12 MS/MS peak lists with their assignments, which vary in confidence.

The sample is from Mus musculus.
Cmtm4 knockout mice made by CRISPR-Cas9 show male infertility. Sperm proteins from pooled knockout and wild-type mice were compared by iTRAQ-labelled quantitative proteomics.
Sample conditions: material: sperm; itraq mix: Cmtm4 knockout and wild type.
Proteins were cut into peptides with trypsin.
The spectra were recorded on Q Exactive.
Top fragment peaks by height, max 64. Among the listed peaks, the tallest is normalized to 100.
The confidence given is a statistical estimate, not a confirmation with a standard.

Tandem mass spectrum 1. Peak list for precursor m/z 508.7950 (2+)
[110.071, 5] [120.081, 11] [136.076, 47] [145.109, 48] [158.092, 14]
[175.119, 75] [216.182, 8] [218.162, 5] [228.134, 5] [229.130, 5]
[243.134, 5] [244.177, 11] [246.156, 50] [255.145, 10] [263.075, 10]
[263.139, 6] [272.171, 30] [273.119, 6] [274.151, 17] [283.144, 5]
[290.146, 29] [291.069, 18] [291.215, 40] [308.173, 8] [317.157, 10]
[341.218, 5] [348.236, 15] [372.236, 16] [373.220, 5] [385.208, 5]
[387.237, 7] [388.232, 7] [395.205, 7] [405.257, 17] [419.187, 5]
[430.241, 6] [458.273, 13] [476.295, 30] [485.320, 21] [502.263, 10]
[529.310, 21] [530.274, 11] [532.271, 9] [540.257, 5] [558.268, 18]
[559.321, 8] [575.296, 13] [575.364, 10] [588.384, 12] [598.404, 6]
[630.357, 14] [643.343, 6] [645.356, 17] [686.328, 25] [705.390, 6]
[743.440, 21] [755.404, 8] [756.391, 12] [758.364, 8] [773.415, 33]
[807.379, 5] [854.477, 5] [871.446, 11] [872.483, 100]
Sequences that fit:
  [iTRAQ4plex]-VQLIEDR	90%
Mods: an iTRAQ 4-plex tag on the N-terminus | Precursor error: -2.9 ppm | Neutral mass: 1015.575 Da
Marked peaks:
145.109,whole tag
158.092,y1-NH3
175.119,y1
216.182,a1
244.177,b1
273.119,y2-NH3
290.146,y2
372.236,b2
419.187,y3
485.320,b3
532.271,y4
598.404,b4
645.356,y5
755.404,y6-H2O
756.391,y6-NH3
773.415,y6

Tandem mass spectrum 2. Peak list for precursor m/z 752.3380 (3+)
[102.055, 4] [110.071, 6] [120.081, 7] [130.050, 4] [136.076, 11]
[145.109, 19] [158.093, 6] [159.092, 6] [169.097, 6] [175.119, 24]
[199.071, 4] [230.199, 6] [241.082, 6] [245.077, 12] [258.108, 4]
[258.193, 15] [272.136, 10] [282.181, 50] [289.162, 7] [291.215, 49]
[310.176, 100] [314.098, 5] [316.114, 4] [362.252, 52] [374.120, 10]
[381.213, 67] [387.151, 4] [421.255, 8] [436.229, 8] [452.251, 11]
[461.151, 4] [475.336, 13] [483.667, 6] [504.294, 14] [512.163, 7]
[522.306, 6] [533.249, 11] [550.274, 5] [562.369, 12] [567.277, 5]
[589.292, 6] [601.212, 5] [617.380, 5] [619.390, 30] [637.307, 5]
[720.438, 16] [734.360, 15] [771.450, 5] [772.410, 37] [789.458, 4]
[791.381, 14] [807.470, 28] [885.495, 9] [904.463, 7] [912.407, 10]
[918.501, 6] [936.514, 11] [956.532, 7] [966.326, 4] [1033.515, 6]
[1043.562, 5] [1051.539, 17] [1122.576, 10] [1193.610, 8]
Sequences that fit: no peptide assigned
Neutral mass: 2253.992 Da

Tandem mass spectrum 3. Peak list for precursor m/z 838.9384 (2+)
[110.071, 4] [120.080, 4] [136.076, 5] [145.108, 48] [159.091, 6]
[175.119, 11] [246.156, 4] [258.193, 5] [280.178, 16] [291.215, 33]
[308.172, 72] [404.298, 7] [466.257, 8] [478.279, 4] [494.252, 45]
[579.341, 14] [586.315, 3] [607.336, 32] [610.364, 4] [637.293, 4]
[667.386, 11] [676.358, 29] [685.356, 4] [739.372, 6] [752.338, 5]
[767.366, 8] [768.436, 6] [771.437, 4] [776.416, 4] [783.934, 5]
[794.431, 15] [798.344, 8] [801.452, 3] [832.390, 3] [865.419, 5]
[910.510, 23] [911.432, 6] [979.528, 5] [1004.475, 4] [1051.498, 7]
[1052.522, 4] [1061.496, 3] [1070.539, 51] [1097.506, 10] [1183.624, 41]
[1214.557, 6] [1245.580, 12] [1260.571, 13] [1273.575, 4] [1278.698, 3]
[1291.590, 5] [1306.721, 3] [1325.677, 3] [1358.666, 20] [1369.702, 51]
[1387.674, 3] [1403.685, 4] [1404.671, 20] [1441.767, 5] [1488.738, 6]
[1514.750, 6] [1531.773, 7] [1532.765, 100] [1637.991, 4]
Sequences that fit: unknown
Neutral mass: 1675.862 Da

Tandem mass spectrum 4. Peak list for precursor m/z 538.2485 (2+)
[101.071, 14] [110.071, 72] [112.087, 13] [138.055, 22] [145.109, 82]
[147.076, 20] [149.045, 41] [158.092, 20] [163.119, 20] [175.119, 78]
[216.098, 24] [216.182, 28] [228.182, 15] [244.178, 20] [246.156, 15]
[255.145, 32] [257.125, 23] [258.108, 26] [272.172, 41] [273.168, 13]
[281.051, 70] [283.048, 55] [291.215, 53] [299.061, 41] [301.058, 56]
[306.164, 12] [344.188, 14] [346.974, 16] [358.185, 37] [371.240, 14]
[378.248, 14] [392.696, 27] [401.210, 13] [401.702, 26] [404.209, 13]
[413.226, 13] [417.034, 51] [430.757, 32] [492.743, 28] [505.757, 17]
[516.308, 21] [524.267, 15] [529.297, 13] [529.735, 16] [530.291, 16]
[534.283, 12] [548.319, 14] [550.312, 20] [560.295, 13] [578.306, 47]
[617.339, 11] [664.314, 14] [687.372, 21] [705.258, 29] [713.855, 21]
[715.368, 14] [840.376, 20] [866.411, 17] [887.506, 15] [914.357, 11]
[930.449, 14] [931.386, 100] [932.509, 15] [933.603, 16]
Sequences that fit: no confident match
Neutral mass: 1074.482 Da

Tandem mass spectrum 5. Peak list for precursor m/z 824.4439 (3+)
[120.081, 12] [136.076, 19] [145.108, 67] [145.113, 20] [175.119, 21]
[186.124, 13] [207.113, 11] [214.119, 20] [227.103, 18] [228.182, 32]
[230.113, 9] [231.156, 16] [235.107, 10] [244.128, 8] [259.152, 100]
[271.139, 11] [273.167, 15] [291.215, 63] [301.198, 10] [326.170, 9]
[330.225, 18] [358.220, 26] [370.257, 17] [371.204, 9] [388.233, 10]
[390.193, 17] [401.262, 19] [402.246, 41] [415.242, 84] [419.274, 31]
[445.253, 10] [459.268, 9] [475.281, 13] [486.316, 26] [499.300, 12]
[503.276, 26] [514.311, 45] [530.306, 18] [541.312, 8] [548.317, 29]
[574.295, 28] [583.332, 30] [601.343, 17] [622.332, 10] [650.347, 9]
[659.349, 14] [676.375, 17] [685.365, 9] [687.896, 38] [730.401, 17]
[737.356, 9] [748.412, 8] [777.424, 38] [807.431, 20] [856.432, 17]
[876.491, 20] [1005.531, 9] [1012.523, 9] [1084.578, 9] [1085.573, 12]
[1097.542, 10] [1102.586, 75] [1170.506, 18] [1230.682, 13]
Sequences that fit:
  [iTRAQ4plex]-GVFSTC[Carbamidomethyl]K[iTRAQ4plex]GDLLEVTDGNVK[iTRAQ4plex]	80%
  none of these	20%
Neutral mass: 2470.310 Da
Marked peaks:
120.081,imm F
145.108,whole tag
291.215,y1
301.198,b2
486.316,y3-H2O
503.276,y8²⁺
659.349,y5-NH3
676.375,y5
777.424,y6
876.491,y7
1005.531,y8
1012.523,y16²⁺

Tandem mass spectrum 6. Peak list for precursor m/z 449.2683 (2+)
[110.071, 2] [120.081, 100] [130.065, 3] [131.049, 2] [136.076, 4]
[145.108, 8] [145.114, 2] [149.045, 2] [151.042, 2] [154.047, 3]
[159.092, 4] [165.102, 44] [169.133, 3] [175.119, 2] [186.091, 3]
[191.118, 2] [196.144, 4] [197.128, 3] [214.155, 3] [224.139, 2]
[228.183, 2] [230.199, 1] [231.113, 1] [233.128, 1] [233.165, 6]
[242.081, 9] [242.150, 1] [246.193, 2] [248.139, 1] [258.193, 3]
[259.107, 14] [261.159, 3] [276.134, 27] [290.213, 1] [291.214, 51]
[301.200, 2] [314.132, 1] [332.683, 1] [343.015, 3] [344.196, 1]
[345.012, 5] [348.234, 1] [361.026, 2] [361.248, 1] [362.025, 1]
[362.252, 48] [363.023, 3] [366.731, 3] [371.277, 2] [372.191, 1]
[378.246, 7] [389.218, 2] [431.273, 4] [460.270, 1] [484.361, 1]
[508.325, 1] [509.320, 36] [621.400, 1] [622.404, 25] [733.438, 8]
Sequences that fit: unassigned
Neutral mass: 896.522 Da

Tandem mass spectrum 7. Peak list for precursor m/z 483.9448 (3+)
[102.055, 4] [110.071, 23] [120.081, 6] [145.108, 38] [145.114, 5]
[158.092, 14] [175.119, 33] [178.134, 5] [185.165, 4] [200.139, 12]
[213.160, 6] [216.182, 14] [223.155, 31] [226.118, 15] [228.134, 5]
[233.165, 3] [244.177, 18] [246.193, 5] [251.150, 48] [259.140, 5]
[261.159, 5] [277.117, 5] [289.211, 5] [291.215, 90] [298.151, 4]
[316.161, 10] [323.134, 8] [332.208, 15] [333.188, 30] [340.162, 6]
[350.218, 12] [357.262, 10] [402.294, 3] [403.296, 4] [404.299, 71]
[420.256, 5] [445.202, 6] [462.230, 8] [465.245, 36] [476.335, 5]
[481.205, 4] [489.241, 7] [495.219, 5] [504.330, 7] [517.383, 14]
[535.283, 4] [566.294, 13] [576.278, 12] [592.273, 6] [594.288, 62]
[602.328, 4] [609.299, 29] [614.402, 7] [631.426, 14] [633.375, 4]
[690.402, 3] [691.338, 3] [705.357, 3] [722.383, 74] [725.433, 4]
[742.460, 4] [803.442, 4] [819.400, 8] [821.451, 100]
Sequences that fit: no confident match
Neutral mass: 1448.813 Da

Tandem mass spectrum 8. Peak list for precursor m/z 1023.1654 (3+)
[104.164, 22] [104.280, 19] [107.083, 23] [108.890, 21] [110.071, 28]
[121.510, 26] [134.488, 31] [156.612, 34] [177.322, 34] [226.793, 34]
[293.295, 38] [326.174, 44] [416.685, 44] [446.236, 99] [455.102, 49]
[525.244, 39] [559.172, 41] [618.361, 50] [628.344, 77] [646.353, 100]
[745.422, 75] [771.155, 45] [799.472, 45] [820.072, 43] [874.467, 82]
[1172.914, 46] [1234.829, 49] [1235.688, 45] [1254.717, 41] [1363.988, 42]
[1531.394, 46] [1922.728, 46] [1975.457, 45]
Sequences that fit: no confident match
Neutral mass: 3066.474 Da

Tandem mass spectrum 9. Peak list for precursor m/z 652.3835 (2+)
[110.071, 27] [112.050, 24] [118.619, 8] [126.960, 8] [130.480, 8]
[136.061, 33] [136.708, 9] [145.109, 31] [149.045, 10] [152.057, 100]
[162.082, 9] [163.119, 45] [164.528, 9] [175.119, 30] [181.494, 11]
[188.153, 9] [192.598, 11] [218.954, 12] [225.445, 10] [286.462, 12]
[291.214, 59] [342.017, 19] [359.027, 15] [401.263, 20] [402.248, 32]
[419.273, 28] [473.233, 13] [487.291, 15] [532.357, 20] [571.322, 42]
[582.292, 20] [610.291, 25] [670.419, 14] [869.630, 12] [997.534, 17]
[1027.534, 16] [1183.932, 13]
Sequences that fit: unknown
Neutral mass: 1302.752 Da

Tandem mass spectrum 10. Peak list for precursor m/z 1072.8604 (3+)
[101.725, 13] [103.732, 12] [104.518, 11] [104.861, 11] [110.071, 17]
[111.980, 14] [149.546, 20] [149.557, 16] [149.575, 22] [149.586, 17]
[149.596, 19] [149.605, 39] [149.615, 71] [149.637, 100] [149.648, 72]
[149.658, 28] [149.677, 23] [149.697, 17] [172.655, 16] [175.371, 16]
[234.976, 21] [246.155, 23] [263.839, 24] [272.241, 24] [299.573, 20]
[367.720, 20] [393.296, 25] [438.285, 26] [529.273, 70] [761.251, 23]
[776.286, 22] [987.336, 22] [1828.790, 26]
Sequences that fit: no reliable match
Neutral mass: 3215.559 Da

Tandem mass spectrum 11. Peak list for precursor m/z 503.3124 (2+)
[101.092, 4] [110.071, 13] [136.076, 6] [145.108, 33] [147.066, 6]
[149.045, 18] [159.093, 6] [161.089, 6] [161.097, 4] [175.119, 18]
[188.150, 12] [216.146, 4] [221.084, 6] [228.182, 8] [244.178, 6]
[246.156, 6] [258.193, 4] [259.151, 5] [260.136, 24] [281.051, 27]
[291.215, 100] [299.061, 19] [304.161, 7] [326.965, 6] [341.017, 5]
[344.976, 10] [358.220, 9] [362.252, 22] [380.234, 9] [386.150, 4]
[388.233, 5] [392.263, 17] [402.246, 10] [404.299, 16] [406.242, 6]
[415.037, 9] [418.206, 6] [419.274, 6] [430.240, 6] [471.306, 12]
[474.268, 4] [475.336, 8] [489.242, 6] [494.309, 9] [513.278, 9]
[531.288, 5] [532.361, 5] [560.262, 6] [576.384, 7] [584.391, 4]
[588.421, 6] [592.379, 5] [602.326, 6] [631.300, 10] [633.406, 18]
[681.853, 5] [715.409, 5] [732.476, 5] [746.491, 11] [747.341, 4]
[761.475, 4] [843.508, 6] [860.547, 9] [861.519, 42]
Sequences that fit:
  [iTRAQ4plex]-DIASAIK[iTRAQ4plex]	25%
  [iTRAQ4plex]-EVTGALK[iTRAQ4plex]	20%
  [iTRAQ4plex]-TVEGALK[iTRAQ4plex]	10%
  none of these	45%
Another sequence also explains some of the peaks.
Neutral mass: 1004.610 Da
Marked peaks (best match):
145.108,whole tag
260.136,b1
291.215,y1
404.299,y2
475.336,y3
494.309,parent-H2O²⁺
513.278,b4-H2O
531.288,b4
602.326,b5
633.406,y5
715.409,b6
746.491,y6

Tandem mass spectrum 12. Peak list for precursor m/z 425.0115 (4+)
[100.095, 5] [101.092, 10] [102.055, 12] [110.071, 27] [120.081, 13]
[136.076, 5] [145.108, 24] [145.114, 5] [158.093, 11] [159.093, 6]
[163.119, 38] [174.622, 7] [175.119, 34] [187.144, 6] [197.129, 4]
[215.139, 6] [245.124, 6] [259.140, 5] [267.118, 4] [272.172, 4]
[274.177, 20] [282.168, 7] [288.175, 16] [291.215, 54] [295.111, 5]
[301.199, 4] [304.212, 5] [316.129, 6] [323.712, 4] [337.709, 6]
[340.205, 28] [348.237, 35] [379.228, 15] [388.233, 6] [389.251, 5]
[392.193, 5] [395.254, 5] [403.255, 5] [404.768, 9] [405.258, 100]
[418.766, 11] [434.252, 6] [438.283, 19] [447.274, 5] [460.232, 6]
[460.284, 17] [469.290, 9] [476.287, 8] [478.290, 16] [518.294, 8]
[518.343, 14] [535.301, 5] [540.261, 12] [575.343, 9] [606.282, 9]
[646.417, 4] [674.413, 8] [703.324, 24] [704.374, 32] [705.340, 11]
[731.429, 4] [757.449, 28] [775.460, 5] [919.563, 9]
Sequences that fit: unidentified
Neutral mass: 1696.017 Da